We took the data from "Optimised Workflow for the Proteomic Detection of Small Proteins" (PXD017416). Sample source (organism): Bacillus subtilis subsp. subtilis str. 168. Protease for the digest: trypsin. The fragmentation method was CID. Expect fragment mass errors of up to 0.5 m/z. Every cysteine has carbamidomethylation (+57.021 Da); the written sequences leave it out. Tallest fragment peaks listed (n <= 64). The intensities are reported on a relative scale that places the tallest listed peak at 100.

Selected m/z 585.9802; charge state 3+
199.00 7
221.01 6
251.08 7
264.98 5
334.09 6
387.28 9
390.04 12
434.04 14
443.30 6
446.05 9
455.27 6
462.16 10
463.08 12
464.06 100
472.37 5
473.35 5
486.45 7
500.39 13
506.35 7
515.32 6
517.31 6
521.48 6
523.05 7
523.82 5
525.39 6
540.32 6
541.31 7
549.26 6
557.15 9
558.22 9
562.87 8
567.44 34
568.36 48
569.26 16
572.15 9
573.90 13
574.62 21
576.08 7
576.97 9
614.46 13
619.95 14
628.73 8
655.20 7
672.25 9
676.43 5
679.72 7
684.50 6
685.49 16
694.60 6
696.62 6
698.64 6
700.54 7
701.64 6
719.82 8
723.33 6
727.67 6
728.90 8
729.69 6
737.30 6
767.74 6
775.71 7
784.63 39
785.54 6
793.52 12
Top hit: AVEAEGDAQTGINIVLR (confident)
Elemental formula: C74H126N22O27
Theoretical neutral mass: 1754.9163 Da
Explained intensity: 25%
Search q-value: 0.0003
Species: Bacillus subtilis
Observed mass: 1754.919 Da
Labelled peaks:
- 784.63: y7+
- 685.49: b14++
- 619.95: b13-H2O++ or y12-H2O++
- 614.46: y5+
- 500.39: y4+
- 793.52: y15++
- 572.15: b12++
- 387.28: y3+
- 557.15: b6+
- 672.25: b7+
- 562.87: b12-H2O++
- 628.73: b13++ or y12++
- 728.90: y14++
- 443.30: y8++
- 785.54: y7+ 13C